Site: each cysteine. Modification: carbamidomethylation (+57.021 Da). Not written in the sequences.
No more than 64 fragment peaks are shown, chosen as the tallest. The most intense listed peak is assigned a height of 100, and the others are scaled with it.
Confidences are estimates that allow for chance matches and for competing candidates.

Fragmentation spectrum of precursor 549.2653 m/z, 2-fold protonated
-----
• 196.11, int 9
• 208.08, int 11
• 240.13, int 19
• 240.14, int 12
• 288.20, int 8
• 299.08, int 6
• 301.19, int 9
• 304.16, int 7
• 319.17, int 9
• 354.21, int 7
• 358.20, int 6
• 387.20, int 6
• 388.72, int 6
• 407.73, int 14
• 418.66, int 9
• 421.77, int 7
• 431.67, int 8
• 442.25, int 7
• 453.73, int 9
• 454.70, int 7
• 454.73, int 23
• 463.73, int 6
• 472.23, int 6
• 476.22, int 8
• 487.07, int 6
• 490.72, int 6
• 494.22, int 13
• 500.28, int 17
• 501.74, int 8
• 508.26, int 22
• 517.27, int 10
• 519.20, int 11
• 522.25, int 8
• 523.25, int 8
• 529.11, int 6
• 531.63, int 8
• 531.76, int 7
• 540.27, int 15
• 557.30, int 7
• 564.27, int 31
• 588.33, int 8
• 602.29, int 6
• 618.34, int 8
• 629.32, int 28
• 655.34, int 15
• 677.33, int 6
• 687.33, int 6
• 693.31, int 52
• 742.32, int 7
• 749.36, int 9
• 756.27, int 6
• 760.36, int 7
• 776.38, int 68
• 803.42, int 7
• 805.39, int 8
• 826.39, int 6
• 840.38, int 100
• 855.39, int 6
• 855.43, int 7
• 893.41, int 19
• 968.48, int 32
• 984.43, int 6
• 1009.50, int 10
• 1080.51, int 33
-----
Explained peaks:
288.20	y2 +IR
564.27	y4 +EM(+15.99)
840.38	y6 +FE
968.48	y7 +K
629.32	y5-CH4SO
240.13	b2-H2O
387.20	b3-H2O
517.27	prec-CH4SO²⁺
540.27	prec-H2O²⁺
Suggested sequence: EKFEEM(+15.99)IR (confidence 95%)
Mods: oxidation on M6
Elemental formula: C47H76N12O16S
Calculated monoisotopic mass: 1096.5223 Da
Bonds covered: 4 of 7
Protein match: T-complex protein 1 subunit epsilon (CCT5, F1MWD3)
Species: Bos taurus

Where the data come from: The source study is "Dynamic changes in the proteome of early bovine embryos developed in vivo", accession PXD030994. The sample was prepared from Bos taurus. Sample details: strain: Holstein (donor dams); material: pooled embryos; setting: developed in vivo; time: blastocyst. Proteins were cut into peptides with trypsin. The data come from timsTOF Pro.